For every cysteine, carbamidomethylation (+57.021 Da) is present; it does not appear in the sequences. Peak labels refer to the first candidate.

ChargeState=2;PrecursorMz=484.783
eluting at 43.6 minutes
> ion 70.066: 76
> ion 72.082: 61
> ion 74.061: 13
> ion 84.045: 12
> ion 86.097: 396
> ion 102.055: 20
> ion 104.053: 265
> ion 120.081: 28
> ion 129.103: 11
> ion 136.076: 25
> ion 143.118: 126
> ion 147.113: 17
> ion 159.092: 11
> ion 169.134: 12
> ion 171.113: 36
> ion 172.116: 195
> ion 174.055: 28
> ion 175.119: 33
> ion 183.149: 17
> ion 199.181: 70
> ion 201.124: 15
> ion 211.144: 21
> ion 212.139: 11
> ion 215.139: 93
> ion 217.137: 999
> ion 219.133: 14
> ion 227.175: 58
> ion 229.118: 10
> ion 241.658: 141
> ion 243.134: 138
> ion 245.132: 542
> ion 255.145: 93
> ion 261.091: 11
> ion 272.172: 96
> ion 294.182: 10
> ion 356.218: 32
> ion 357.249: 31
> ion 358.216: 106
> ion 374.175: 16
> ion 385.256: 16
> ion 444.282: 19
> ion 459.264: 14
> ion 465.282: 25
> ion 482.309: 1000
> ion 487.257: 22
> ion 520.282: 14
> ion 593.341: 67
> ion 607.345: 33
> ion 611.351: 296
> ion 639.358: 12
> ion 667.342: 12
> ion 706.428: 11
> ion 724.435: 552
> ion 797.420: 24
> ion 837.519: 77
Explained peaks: 175.12 y(1) +R, 272.17 y(2) +P, 385.26 y(3) +L, 482.31 y(4) +P, 241.66 y(4)^2, 611.35 y(5) +E, 724.44 y(6) +L, 837.52 y(7) +L, 245.13 b(2) +ML, 358.22 b(3) +L, 487.26 b(4) +E, 255.15 y(2)-NH3, 465.28 y(4)-NH3, 593.34 y(5)-H2O, 706.43 y(6)-H2O, 217.14 a(2), 459.26 a(4), 183.15 int(PL-CO), 199.18 int(LL-CO), 211.14 int(PL), 215.14 int(LE-CO), 227.18 int(LL), 243.13 int(LE), 356.22 int(LLE), 70.07 imm. P, 84.05 imm. E-H2O, 86.10 imm. L/I, 102.06 imm. E, 104.05 imm. M
Interpretation: MLLEPLPR (99%)
Mods: none
Elemental formula: C44H77N11O11S
Monoisotopic mass: 967.5525 Da
Share of listed intensity explained: 87%
Bond coverage: 7 of 7
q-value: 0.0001
Source protein: General secretion pathway protein E (gspE, Q55799)
Order not shown by the fragments: none

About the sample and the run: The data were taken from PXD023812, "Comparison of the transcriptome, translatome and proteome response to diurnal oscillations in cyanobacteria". Source organism: Synechocystis sp. PCC 6803 substr. GT-I. Enzyme used for proteolysis: trypsin. Setup: Q Exactive HF, HCD.